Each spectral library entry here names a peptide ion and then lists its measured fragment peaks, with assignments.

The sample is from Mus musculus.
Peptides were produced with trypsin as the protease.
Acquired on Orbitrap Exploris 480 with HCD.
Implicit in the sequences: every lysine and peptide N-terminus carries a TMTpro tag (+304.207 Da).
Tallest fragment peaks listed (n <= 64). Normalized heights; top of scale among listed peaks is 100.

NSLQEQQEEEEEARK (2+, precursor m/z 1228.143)
(2500.131,24)
(2336.844,22)
(2298.141,45)
(2295.144,62)
(2283.127,30)
(2279.126,24)
(2277.111,37)
(2037.013,28) <y14>
(1836.904,33) <y12>
(1819.877,26) <y12-NH3>
(1777.821,29) <b12>
(1708.841,57) <y11>
(1579.800,56) <y10>
(1562.778,22) <y10-NH3>
(1518.485,22)
(1451.745,38) <y9>
(1390.697,24) <b9>
(1324.685,30) <y8 iso1>
(1323.680,23) <y8>
(1219.626,90) <precursor-NH3 2+>
(1219.133,48) <precursor-H2O 2+>
(1194.636,52) <y7>
(1176.544,23)
(1132.603,32) <b7>
(1065.595,43) <y6>
(1027.203,19)
(1011.988,32)
(936.550,52) <y5>
(878.132,20)
(876.482,70) <b5>
(831.675,18)
(807.506,46) <y4>
(790.403,19) <y10 2+>
(747.438,66) <b4>
(707.008,22)
(678.464,100) <y3>
(619.378,73) <b3>
(591.381,21) <a3>
(506.294,66) <b2>
(484.733,19)
(451.323,33) <y1>
(419.260,70) <b1>
(393.801,19)
(305.216,39) <cleaved tag>
(302.136,21)
(275.882,18)
(273.521,17)
(230.172,33)
(228.939,18)
(226.558,34)
(138.056,33)
(137.663,17)
Match confidence: confident

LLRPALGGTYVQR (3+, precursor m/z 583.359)
(1437.778,14)
(1436.775,9)
(1433.762,11)
(1427.741,10)
(1426.748,8)
(1062.584,48) <y10 iso1>
(1061.581,48) <y10>
(1009.691,8)
(893.490,11) <y8>
(809.467,8)
(794.468,90)
(793.969,46)
(793.460,23)
(786.458,13)
(785.956,10)
(780.404,15) <y7>
(762.538,26)
(761.534,19)
(733.502,15)
(732.499,11)
(694.411,11)
(674.418,17)
(670.461,17) <b3-NH3>
(660.417,9)
(646.388,13)
(605.397,12)
(592.383,12) <b9 2+>
(574.895,13)
(574.393,12)
(565.418,18)
(565.367,12)
(564.408,9)
(551.853,11)
(531.387,10) <b2>
(522.361,16)
(451.323,78)
(442.276,17)
(436.756,13)
(418.301,35) <b1>
(404.285,32)
(401.237,10)
(388.290,21)
(376.290,18)
(344.695,25)
(330.697,14)
(313.685,9)
(305.216,51) <cleaved tag>
(295.160,44)
(286.153,12) <y2-NH3>
(247.146,17)
(234.125,9)
(233.182,18)
(232.179,11)
(230.172,34)
(229.120,14)
(219.151,19)
(199.182,10)
(187.109,17)
(183.150,11)
(175.120,100) <y1>
(169.098,8)
(158.093,16) <y1-NH3>
(136.077,51) <imm(Y)>
(120.082,75)
Match confidence: confident

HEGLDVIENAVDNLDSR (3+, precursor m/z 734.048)
(1312.833,41)
(1311.832,29)
(1310.826,13)
(1307.820,11)
(1307.738,81)
(1306.742,55)
(1305.749,20)
(1289.723,9)
(1245.730,6)
(1243.722,11)
(1242.729,7)
(1235.705,6)
(1065.669,6)
(1017.634,8)
(1004.486,12)
(903.553,16)
(889.440,8) <y8>
(856.456,15) <b5>
(819.529,8)
(818.404,12) <y7>
(791.468,12)
(789.462,13)
(719.335,15) <y6>
(716.455,13)
(702.435,18)
(686.395,13)
(678.495,14)
(677.491,8)
(677.381,14)
(676.381,9)
(659.446,6)
(650.881,7)
(650.422,7)
(637.414,13)
(628.341,11) <b3>
(604.307,18) <y5>
(599.328,8) <b8 2+>
(565.411,19)
(564.407,16)
(551.353,10)
(550.381,86)
(549.379,43)
(548.375,24)
(491.296,6)
(478.266,14) <b6 2+>
(464.267,13)
(463.301,6)
(451.322,41)
(442.275,10) <b1>
(428.731,100) <b5 2+>
(404.285,9)
(357.218,7)
(314.674,11) <b3 2+>
(305.215,23) <cleaved tag>
(286.164,6) <b2 2+>
(262.153,26) <y2>
(233.182,10)
(232.178,9)
(230.172,17)
(211.145,6)
(175.120,12) <y1>
(164.967,6)
(158.093,6) <y1-NH3>
(120.082,10)
Match confidence: confident

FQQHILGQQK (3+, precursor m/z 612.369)
(1513.823,3)
(990.635,5) <y6>
(959.553,3) <b5 iso1>
(958.551,2) <b5>
(877.550,26) <y5>
(860.523,3) <y5-NH3>
(845.466,15) <b4>
(838.483,3)
(837.985,2)
(828.429,3)
(817.469,8) <a4>
(764.464,29) <y4>
(747.437,4) <y4-NH3>
(715.339,3)
(708.406,100) <b3>
(707.443,5) <y3>
(690.417,4) <y3-NH3>
(689.422,3)
(688.415,3)
(685.327,2)
(680.410,14) <a3>
(664.415,2)
(603.893,3)
(597.372,8)
(589.344,4)
(580.346,39) <b2>
(579.383,13) <y2>
(562.356,6) <y2-NH3>
(552.350,4) <a2>
(536.822,2) <b6 2+ iso1>
(536.322,2) <b6 2+>
(480.280,8) <b5 2+ iso1>
(479.779,7) <b5 2+>
(469.313,5)
(466.283,7)
(465.781,6)
(452.286,22) <b1>
(451.323,25) <y1>
(424.291,3) <a1>
(423.236,51) <b4 2+>
(414.721,4) <b4-NH3 2+>
(414.230,2) <b4-H2O 2+>
(409.239,44)
(401.242,5)
(400.725,8)
(392.212,2)
(388.290,4)
(305.216,9) <cleaved tag>
(299.190,3)
(290.677,6)
(251.152,3) <internal HI>
(240.100,4)
(238.132,2)
(233.182,6)
(232.179,3)
(230.172,3)
(223.157,6) <internal HI-CO>
(221.105,7)
(220.121,2)
(199.182,3)
(186.089,3) <internal GQ>
(185.130,3)
(157.135,6)
(120.082,3) <imm(F)>
Match confidence: confident